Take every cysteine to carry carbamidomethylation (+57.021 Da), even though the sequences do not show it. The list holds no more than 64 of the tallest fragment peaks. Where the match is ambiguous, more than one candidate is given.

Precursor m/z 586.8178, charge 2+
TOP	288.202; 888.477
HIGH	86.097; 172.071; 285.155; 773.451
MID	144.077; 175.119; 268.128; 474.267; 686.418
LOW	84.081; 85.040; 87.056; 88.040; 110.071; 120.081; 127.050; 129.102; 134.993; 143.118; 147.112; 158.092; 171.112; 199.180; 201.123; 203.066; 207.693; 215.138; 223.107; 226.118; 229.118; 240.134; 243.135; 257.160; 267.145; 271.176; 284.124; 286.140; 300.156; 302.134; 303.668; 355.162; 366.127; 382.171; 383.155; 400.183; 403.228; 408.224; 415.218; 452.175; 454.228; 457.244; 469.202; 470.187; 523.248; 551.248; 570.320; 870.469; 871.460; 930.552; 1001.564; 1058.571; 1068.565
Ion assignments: 86.097 imm(L/I), 87.056 a_1, 88.040 imm(D), 143.118 int(GI-CO), 144.077 a_2, 158.092 y_1-NH3, 171.112 int(GI), 172.071 b_2, 175.119 y_1, 201.123 int(ID-CO), 203.066 int(DS), 229.118 int(ID), 257.160 a_3, 267.145 b_3-H2O, 268.128 b_3-NH3, 271.176 y_2-NH3, 284.124 int(DSV-H2O), 285.155 b_3, 286.140 int(GID), 288.202 y_2, 300.156 int(LAD), 302.134 int(DSV), 382.171 b_4-H2O, 383.155 b_4-NH3, 400.183 b_4, 403.228 y_3, 415.218 int(IDSV), 457.244 y_4-NH3, 469.202 b_5-H2O, 470.187 b_5-NH3, 474.267 y_4, 570.320 y_5-NH3, 686.418 y_6, 773.451 y_7, 870.469 y_8-H2O, 888.477 y_8, 1001.564 y_9
Interpretation: NGIDSVLADLR
Reliability: high, 99%
Next best: -
Formula: C49H85N15O18; Calculated monoisotopic mass: 1171.6197 Da; Intensity explained: 86%

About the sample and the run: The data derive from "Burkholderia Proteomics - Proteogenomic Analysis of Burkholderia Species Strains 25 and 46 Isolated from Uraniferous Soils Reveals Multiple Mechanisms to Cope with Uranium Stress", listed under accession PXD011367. The sample comes from Burkholderia sp. H5.7(2011). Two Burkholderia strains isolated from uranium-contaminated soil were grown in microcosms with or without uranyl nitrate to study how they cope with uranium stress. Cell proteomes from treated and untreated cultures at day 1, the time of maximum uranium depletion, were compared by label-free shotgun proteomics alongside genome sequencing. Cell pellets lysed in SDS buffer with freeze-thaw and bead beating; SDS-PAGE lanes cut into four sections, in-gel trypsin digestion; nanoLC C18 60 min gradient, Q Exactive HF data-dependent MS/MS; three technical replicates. Conditions of this sample: strain: SRS-46; genome: SAMN08567954; material: cells; treatment: untreated (no uranium); dose: 0 µM uranium; time: 1 day; medium: 4 M medium with 0.04% yeast extract. The peptides come from proteins digested with trypsin.